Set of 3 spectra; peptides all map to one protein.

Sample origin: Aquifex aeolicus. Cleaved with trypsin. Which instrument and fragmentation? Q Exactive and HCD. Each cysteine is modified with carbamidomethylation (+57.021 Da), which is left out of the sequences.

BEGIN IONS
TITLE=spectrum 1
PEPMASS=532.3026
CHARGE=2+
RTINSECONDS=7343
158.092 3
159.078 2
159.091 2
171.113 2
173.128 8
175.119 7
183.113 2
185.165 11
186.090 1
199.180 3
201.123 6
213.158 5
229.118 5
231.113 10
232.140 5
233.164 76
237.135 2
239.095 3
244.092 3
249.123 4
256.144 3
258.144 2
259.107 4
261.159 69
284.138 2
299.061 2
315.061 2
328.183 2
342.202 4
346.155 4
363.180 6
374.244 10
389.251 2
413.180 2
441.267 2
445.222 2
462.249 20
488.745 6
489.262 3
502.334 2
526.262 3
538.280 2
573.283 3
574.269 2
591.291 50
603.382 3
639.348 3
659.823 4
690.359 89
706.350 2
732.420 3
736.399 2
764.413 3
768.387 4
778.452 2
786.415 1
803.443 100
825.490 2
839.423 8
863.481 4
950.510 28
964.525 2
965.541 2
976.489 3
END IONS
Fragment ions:
m/z 175.12: y(1)
m/z 232.14: y(2)
m/z 363.18: y(3)
m/z 462.25: y(4)
m/z 591.29: y(5)
m/z 690.36: y(6)
m/z 803.44: y(7)
m/z 950.51: y(8)
m/z 261.16: b(2)
m/z 374.24: b(3)
m/z 158.09: y(1)-17
m/z 346.16: y(3)-17
m/z 445.22: y(4)-17
m/z 573.28: y(5)-18
m/z 574.27: y(5)-17
m/z 786.42: y(7)-17
m/z 233.16: a(2)
m/z 185.17: int IV-28
m/z 201.12: int VE-28
m/z 213.16: int IV
m/z 229.12: int VE
m/z 328.18: int VEV
m/z 342.20: int IVE
m/z 441.27: int IVEV
Likeliest peptide: IFIVEVMGR - 0.99

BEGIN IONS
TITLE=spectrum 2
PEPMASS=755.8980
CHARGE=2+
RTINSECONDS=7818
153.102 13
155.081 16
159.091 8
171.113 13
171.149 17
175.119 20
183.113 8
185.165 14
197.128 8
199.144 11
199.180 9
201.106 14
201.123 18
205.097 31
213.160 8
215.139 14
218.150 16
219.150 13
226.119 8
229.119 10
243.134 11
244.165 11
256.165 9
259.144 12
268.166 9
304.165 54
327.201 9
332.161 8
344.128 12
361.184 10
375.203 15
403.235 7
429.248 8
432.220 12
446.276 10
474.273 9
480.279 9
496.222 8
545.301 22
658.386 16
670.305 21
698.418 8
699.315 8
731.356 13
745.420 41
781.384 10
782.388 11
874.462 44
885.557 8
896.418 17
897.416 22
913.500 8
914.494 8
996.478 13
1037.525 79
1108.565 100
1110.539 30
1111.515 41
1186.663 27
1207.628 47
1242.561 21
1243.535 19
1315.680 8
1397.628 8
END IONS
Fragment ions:
m/z 175.12: y(1)
m/z 361.18: y(3)
m/z 432.22: y(4)
m/z 545.30: y(5)
m/z 658.39: y(6)
m/z 745.42: y(7)
m/z 874.46: y(8)
m/z 1037.53: y(9)
m/z 1108.57: y(10)
m/z 205.10: b(2)
m/z 304.17: b(3)
m/z 403.24: b(4)
m/z 474.27: b(5)
m/z 1207.63: b(12)
m/z 446.28: a(5)
m/z 171.11: int VA
m/z 171.15: int VV-28
m/z 183.11: int SL-18
m/z 199.14: int VV
m/z 201.12: int SL
m/z 256.17: int GVV
m/z 327.20: int GVVA
Likeliest peptide: FGVVAYESLIAGER - 0.99

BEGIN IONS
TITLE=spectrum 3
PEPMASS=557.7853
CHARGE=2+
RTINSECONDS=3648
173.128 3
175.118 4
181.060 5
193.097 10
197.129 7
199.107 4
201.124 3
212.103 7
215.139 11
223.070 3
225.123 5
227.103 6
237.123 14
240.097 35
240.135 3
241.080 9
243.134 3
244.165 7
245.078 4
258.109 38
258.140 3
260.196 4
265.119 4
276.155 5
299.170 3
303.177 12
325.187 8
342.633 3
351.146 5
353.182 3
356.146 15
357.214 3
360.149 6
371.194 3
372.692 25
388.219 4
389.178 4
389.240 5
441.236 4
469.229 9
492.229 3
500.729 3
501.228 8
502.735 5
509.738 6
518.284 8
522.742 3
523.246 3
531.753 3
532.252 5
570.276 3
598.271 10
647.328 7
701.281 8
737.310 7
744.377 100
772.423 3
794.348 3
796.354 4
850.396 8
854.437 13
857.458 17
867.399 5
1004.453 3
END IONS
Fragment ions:
m/z 276.16: y(2)
m/z 389.24: y(3)
m/z 518.28: y(4)
m/z 647.33: y(5)
m/z 744.38: y(6)
m/z 372.69: y(6)^2+
m/z 857.46: y(7)
m/z 258.11: b(2)
m/z 371.19: b(3)
m/z 240.10: b(2)-18
m/z 241.08: b(2)-17
m/z 353.18: b(3)-18
m/z 199.11: int PE-28
m/z 215.14: int EI-28
m/z 225.12: int EI-18
m/z 227.10: int PE
m/z 243.13: int EI
m/z 356.15: int PEE
m/z 469.23: int IPEE
m/z 598.27: int PEEIE
Likeliest peptide: EQIPEEIEK - 0.99

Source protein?
ATP-dependent 6-phosphofructokinase (pfkA, O67605).

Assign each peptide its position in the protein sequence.
IFIVEVMGR (163-171), EQIPEEIEK (199-207), FGVVAYESLIAGER (270-283).

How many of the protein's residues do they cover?
Sequence coverage: 32/321 residues, 10%.